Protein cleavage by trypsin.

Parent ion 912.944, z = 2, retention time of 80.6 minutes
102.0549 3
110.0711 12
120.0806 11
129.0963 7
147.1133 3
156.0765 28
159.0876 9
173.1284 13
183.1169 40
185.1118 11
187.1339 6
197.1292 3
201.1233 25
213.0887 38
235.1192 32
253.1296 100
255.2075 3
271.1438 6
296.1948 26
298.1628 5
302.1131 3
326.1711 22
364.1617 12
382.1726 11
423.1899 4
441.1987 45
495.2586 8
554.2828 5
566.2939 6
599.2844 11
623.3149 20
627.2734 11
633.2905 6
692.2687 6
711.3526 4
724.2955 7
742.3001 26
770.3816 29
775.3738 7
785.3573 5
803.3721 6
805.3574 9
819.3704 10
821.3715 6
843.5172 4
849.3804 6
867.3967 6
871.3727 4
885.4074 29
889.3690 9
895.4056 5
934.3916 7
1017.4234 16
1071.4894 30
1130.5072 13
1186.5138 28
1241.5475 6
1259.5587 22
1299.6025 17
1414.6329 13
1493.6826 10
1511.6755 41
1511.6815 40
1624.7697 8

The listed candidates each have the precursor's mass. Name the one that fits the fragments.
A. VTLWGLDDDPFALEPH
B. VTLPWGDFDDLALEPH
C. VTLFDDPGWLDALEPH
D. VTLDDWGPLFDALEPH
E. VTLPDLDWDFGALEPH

Best fit: E
Per candidate, the matched b and y ions number 8 for A, 9 for B, 8 for C, 8 for D and 15 for E.

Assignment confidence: almost certain, 99%
Peak labels: 102.05 (immonium E) | 110.07 (immonium H) | 120.08 (immonium F) | 156.08 (y1) | 173.13 (a2) | 201.12 (b2) | 213.09 (internal-PD) | 235.12 (y2-H2O) | 253.13 (y2) | 296.19 (b3-H2O) | 302.11 (internal-DW) | 326.17 (internal-LPD) | 364.16 (y3-H2O) | 382.17 (y3) | 441.20 (internal-PDLD) | 495.26 (y4) | 566.29 (y5) | 623.31 (y6) | 627.27 (internal-PDLDW) | 742.30 (internal-PDLDWD) | 770.38 (y7) | 867.40 (y8-H2O) | 885.41 (y8) | 1071.49 (y9) | 1186.51 (y10) | 1299.60 (y11) | 1414.63 (y12) | 1493.68 (y13-H2O) | 1511.68 (y13) | 1624.77 (y14)